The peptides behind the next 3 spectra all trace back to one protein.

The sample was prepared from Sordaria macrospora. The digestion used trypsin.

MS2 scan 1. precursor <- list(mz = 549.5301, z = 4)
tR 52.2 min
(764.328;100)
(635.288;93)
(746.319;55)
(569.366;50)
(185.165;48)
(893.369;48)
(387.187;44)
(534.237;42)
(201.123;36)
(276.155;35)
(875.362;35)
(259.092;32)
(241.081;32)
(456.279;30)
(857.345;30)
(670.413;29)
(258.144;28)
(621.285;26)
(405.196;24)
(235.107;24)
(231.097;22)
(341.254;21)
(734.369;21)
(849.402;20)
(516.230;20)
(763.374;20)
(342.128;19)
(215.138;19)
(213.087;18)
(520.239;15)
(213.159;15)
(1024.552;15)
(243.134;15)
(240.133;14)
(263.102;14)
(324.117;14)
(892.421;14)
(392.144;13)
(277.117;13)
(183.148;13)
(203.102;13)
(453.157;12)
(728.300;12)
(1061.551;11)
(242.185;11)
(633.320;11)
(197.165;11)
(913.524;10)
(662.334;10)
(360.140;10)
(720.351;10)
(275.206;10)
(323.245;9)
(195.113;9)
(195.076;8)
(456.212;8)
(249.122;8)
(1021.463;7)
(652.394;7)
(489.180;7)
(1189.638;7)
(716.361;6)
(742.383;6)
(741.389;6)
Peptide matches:
1) KLVDITKDFELEETEEEK	0.99
Annotation: y2 at 276.155, y3 at 405.196, y3++ at 203.102, y4 at 534.237, y5 at 635.288, y6 at 764.328, y7 at 893.369, b2 at 242.185, b3 at 341.254, b4 at 456.279, b5 at 569.366, b6 at 670.413, b8 at 913.524, b10 at 1189.638, y2-H2O at 258.144, y3-H2O at 387.187, y4-H2O at 516.230, y6-H2O at 746.319, y7-H2O at 875.362, b3-H2O at 323.245, b6-H2O at 652.394, internal LV-CO at 185.165, internal ET-H2O at 213.087, internal LV at 213.159, internal IT at 215.138, internal ET at 231.097, internal DF-CO at 235.107, internal EE-H2O at 241.081, internal EL at 243.134, internal FE-CO at 249.122, internal EE at 259.092, internal DF at 263.102, internal FE at 277.117, internal EET-H2O at 342.128, internal EET at 360.140, internal DFE at 392.144, internal EETE at 489.180, internal KDFE at 520.239

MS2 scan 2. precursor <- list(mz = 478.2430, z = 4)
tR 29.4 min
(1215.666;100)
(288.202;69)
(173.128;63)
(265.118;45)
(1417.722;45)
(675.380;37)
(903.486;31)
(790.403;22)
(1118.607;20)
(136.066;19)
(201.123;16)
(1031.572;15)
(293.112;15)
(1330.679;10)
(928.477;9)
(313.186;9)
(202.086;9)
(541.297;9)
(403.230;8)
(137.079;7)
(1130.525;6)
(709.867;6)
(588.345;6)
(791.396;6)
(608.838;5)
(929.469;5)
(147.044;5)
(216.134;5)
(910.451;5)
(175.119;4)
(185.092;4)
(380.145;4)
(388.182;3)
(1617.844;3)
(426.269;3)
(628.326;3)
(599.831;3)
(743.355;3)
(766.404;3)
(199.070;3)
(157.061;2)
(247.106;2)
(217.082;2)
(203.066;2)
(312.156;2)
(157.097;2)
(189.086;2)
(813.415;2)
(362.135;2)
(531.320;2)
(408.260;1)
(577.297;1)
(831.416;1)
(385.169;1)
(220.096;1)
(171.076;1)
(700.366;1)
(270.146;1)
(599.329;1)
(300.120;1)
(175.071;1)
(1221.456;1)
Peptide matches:
1) YESLSDPSKLDSGKDLR	0.99
Annotation: y1 at 175.119, y2 at 288.202, y3 at 403.230, y4 at 531.320, y5 at 588.345, y6 at 675.380, y7 at 790.403, y8 at 903.486, y9 at 1031.572, y10 at 1118.607, y11 at 1215.666, y13 at 1417.722, y15 at 1617.844, b2 at 293.112, b3 at 380.145, y11-H2O++ at 599.329, y13-H2O++ at 700.366, b3-H2O at 362.135, a2 at 265.118, internal PS-CO at 157.097, internal SL-CO at 173.128, internal SD-CO at 175.071, internal PS at 185.092, internal ES-CO at 189.086, internal ES-H2O at 199.070, internal SL at 201.123, internal SD at 203.066, internal SK at 216.134, internal ES at 217.082, internal SDP at 300.120, internal PSK at 313.186, internal DSGK at 388.182, internal PSKL at 426.269, internal PSKLD at 541.297, internal PSKLDS at 628.326

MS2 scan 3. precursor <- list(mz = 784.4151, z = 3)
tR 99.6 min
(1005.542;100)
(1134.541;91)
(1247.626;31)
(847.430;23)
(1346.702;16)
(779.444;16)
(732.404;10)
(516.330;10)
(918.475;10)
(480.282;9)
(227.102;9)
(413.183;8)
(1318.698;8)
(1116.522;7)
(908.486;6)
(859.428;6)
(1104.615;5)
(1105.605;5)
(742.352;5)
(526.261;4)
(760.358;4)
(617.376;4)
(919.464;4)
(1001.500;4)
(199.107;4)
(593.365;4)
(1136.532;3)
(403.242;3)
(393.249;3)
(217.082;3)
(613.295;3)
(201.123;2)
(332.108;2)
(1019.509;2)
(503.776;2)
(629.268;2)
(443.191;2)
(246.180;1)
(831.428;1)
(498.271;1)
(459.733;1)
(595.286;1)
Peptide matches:
1) RVFITDDATDLVPEWLSFVK	0.99
Annotation: y2 at 246.180, y3 at 393.249, y4 at 480.282, y5 at 593.365, y6 at 779.444, y7 at 908.486, y8 at 1005.542, y9 at 1104.615, b3 at 403.242, b4 at 516.330, b5 at 617.376, b6 at 732.404, b7 at 847.430, b8 at 918.475, b8++ at 459.733, b9 at 1019.509, b10 at 1134.541, b11 at 1247.626, b12 at 1346.702, y15-NH3++ at 859.428, b9-H2O at 1001.500, b10-H2O at 1116.522, a12 at 1318.698, internal PE-CO at 199.107, internal LS at 201.123, internal TD at 217.082, internal PE at 227.102, internal TDD at 332.108, internal PEW at 413.183, internal PEWL at 526.261, internal PEWLS at 613.295

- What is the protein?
  Histidine kinase/HSP90-like ATPase domain-containing protein (SMACR_04445, A0A8S8ZWW4).

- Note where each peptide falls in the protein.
  YESLSDPSKLDSGKDLR (48-64), RVFITDDATDLVPEWLSFVK (346-365), KLVDITKDFELEETEEEK (519-536).

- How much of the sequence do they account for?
  The protein has 708 residues and they cover 55 of them (8%).